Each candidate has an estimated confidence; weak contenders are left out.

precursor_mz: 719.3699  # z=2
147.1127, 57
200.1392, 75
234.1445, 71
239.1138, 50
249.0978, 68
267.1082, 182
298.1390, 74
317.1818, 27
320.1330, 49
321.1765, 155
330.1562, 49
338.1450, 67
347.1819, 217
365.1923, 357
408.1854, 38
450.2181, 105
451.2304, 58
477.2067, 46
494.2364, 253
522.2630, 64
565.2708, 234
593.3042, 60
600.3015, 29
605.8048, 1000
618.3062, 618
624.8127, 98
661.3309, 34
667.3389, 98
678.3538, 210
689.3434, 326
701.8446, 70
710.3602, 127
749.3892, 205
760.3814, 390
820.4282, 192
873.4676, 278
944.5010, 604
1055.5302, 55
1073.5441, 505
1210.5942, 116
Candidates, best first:
#1 NLHEALAAPAESSK, 0.99
Modified residues: none; Calculated monoisotopic mass: 1436.7260 Da; Bonds covered: 11 of 13; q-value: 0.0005; Protein match: Protein METHYLENE BLUE SENSITIVITY 2 (MBS2, Q9FFD8); Taxon: Arabidopsis thaliana; Precursor neutral mass: 1436.725 Da
Fragment matches: 147.1127 [y1] | 200.1392 [a2] | 234.1445 [y2] | 239.1138 [int HE-CO] | 249.0978 [int HE-H2O] | 267.1082 [int HE] | 298.1390 [int PAE] | 320.1330 [int HEA-H2O] | 321.1765 [y3] | 338.1450 [int HEA] | 347.1819 [b3-H2O] | 365.1923 [b3] | 450.2181 [y4] | 451.2304 [int LHEA] | 477.2067 [b4-NH3] | 494.2364 [b4] | 565.2708 [b5] | 600.3015 [y6-H2O] | 605.8048 [y12++] | 618.3062 [y6] | 661.3309 [b6-NH3] | 678.3538 [b6] | 689.3434 [y7] | 710.3602 [parent-H2O++] | 749.3892 [b7] | 760.3814 [y8] | 820.4282 [b8] | 873.4676 [y9] | 944.5010 [y10] | 1055.5302 [y11-H2O] | 1073.5441 [y11] | 1210.5942 [y12]

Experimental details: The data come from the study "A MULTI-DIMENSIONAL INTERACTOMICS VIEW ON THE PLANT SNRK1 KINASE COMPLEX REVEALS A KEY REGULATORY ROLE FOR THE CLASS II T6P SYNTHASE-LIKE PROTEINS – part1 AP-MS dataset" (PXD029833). The sample under study is from Arabidopsis thaliana. Digested with trypsin.